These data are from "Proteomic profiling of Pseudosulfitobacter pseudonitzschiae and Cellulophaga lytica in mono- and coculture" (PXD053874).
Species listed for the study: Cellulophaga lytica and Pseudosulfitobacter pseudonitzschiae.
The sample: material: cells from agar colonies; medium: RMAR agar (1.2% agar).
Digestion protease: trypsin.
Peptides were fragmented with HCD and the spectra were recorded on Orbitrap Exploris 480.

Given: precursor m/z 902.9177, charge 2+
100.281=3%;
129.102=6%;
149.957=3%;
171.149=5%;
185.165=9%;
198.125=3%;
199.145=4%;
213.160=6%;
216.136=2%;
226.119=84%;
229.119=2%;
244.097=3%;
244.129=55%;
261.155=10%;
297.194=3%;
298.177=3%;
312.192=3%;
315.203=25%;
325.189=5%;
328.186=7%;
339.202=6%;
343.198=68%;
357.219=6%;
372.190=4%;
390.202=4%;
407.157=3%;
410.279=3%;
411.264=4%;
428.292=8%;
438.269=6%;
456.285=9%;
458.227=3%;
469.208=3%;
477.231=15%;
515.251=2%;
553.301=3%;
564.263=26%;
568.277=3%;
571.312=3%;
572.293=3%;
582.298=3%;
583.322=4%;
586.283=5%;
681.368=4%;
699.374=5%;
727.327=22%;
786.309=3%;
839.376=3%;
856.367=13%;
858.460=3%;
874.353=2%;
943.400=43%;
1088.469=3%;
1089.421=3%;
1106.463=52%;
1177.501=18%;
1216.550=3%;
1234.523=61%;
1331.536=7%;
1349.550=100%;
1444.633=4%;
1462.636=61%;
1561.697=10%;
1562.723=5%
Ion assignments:
261.155 y2
390.202 y3
477.231 y4
564.263 y5
727.327 y6
856.367 y7
943.400 y8
1106.463 y9
1177.501 y10
1234.523 y11
1349.550 y12
1462.636 y13
1561.697 y14
244.129 b3
343.198 b4
456.285 b5
571.312 b6
699.374 b8
129.102 y1-H2O
372.190 y3-H2O
1331.536 y12-H2O
1444.633 y13-H2O
226.119 b3-H2O
325.189 b4-H2O
438.269 b5-H2O
553.301 b6-H2O
216.136 a3
315.203 a4
171.149 internal VV-CO
185.165 internal VI-CO
199.145 internal VV
213.160 internal VI
229.119 internal IN[+0.9840]
328.186 internal VIN[+0.9840]
407.157 internal N[+0.9840]GAY
Sequences that fit:
1. GSVVIN[+0.9840]GAYSEYSSENK [0.99]
Modifications: deamidation on N6
Formula: C77H117N19O31
Explained intensity: 88%
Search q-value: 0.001
Observed mass: 1803.821 Da